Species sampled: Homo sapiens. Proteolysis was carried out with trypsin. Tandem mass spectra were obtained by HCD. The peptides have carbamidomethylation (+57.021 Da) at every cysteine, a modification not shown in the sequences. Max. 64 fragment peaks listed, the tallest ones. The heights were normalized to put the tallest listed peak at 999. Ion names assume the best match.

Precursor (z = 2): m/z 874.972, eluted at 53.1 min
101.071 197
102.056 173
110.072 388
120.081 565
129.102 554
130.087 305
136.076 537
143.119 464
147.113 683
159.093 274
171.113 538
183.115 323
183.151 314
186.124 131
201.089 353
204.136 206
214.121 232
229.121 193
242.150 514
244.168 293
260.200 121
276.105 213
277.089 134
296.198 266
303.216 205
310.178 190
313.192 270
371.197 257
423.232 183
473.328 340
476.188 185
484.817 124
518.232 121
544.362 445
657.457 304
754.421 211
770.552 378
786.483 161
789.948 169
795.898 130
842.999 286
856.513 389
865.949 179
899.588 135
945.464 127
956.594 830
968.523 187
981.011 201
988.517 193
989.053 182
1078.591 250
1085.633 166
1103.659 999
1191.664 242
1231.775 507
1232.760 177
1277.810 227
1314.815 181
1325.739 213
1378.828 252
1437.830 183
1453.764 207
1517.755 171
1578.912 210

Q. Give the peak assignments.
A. Imm-Q at 101.071 | Imm-E at 102.056 | Imm-F at 120.081 | y1-H2O at 129.102 | y1-NH3 at 130.087 | a2 at 143.119 | y1 at 147.113 | b2 at 171.113 | b3 at 242.150 | y2 at 303.216 | b4 at 371.197 | y4 at 473.328 | int(AEM(+15.99)Q) at 476.188 | b5 at 518.232 | y5 at 544.362 | y6 at 657.457 | y8 at 899.588 | y9 at 956.594 | y10-H2O at 1085.633 | y10 at 1103.659

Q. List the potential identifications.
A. AVAEM(+15.99)QFGELLAAVRK
Certainty: very strong, 99%
Alternatives: none close